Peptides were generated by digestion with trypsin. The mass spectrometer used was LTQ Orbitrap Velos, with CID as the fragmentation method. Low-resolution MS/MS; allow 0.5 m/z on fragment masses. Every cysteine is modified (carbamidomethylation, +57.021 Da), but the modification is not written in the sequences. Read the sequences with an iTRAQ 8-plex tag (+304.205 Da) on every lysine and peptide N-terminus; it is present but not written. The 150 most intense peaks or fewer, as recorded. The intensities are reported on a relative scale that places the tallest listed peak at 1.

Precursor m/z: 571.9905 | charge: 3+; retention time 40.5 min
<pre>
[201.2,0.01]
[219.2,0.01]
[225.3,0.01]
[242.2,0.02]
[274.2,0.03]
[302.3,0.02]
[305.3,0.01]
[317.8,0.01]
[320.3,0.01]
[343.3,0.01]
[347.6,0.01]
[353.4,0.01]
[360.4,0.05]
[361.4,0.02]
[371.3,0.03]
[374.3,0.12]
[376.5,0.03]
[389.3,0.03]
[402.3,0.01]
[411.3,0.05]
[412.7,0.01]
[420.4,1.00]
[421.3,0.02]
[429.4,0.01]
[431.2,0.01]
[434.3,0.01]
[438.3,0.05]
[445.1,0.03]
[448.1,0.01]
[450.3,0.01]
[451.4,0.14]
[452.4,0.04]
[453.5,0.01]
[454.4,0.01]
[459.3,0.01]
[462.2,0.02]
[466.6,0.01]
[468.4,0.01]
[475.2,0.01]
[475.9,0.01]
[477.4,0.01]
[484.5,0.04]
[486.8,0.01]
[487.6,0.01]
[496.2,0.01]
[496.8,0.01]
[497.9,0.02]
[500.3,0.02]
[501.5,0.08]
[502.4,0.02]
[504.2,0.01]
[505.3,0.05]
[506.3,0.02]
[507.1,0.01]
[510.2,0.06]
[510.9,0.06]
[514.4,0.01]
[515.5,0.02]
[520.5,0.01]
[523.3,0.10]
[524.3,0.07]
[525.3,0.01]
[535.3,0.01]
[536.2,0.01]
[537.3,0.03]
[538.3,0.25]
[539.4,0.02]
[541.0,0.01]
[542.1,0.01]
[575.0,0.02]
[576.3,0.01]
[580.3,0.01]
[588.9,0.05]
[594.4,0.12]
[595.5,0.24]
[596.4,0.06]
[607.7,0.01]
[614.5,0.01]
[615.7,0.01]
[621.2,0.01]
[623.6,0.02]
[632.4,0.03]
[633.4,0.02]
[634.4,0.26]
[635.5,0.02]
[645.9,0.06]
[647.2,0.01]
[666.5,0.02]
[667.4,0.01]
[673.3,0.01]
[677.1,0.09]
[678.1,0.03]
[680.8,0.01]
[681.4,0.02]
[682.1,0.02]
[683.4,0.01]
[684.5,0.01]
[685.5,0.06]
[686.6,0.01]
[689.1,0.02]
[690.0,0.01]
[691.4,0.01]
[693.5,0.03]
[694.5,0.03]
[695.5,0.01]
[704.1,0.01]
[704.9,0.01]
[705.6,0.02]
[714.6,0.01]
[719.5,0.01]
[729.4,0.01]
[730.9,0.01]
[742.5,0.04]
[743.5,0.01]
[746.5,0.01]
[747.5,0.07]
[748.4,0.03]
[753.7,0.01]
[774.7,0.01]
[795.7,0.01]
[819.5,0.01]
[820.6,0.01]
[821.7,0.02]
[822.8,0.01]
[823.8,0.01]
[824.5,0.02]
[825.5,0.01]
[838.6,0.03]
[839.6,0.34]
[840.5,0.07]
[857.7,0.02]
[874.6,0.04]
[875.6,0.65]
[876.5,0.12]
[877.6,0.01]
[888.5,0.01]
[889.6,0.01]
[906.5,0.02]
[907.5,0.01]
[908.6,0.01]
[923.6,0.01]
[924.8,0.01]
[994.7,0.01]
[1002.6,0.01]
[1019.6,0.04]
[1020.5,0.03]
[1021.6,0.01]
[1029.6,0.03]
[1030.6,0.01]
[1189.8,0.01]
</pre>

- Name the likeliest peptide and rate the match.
  AEELQPGFSK
Assignment confidence: 99%

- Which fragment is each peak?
  374.3 b4++ | 411.3 y5-H2O++ | 420.4 y5++ | 438.3 b5++ | 451.4 y1 | 452.4 y1 isotope | 484.5 y6++ | 505.3 b2 | 506.3 b2 isotope | 515.5 b7++ | 538.3 y2 | 539.4 y2 isotope | 588.9 b8++ | 632.4 b9++ | 634.4 b3 | 635.5 b3 isotope | 685.5 y3 | 686.6 y3 isotope | 742.5 y4 | 743.5 y4 isotope | 747.5 b4 | 748.4 b4 isotope | 839.6 y5 | 840.5 y5 isotope | 875.6 b5 | 876.5 b5 isotope | 1029.6 b7 | 1030.6 b7 isotope